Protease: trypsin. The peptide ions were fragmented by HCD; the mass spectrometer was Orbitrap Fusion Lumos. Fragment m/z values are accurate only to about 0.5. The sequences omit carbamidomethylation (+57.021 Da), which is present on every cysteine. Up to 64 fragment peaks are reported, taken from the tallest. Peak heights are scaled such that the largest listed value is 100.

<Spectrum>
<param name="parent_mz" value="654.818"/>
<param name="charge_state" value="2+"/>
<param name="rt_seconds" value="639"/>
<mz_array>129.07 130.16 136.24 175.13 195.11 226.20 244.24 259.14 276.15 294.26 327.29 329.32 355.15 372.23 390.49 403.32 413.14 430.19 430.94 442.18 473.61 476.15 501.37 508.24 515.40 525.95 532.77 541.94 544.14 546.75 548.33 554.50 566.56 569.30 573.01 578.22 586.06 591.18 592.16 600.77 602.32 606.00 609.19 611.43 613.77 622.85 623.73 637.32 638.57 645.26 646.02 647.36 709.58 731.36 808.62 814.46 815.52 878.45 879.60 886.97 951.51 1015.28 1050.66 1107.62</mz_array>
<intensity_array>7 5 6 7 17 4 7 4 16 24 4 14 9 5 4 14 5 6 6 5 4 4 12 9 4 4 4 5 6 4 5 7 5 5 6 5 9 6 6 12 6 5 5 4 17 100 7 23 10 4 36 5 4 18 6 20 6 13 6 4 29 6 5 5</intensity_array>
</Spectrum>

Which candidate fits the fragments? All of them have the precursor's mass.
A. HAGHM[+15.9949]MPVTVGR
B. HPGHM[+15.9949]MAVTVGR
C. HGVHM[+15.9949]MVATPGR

Best fit: C

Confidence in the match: 0.95
Peak identities: 175.13 = y1, 329.32 = y3, 430.19 = y4, 501.37 = y5, 731.36 = y7, 878.45 = y8, 508.24 = y9(2+), 195.11 = b2, 294.26 = b3, 578.22 = b5, 355.15 = b6(2+), 276.15 = b3-18, 403.32 = a4, 646.02 = precursor-18(2+), 879.60 = y8 13C